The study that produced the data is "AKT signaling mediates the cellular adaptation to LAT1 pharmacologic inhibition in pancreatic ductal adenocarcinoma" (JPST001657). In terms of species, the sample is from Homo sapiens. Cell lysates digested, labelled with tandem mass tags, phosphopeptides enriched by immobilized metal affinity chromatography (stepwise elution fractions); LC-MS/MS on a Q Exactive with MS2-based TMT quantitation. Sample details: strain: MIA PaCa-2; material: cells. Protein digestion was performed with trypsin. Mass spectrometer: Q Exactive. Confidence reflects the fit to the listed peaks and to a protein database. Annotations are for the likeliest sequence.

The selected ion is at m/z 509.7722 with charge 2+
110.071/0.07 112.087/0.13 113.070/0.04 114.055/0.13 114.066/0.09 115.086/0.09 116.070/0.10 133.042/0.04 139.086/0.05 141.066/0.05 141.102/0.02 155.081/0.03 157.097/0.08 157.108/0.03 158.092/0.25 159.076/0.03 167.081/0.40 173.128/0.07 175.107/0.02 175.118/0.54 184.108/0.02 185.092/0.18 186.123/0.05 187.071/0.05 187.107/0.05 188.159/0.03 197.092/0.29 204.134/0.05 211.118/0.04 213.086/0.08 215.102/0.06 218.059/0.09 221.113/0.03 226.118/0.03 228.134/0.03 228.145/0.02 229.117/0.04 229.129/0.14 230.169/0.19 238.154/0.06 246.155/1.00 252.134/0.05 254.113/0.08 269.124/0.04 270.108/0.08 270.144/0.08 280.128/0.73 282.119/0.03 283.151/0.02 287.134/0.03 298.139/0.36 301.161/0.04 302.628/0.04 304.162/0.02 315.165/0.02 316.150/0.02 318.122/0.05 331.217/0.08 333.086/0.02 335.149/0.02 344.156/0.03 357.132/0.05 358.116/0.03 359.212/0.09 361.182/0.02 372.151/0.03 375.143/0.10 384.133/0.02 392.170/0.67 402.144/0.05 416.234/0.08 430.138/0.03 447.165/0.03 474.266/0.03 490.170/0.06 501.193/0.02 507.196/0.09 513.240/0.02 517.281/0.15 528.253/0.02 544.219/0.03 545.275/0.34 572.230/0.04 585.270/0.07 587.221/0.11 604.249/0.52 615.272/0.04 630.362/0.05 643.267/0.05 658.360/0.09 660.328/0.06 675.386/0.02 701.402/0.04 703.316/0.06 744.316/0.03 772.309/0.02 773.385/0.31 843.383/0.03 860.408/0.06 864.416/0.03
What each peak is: 112.087 = imm R-NH3, 157.108 = y1-H2O, 158.092 = y1-NH3, 175.118 = y1, 228.145 = y2-H2O, 229.129 = y2-NH3, 230.169 = whole tag, 246.155 = y2, 331.217 = a1, 344.156 = y3-NH3, 359.212 = b1, 361.182 = y3, 416.234 = b2, 474.266 = y4, 517.281 = a3, 545.275 = b3, 630.362 = a4, 658.360 = b4, 660.328 = y6, 773.385 = b5
Putative peptide: [TMT6plex]-EGELDAR (very high, 99%)
Modified residues: a TMT 6/10/11-plex tag on the N-terminus | Calculated mass: 1017.5294 Da | Precursor mass error: +0.5 ppm | Share of listed intensity explained: 35% | Cleavages seen: 6 of 6 | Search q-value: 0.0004 | From protein: Sororin (CDCA5, Q96FF9) | Protein positions: 128-134 | Order not fixed by the main ion series: none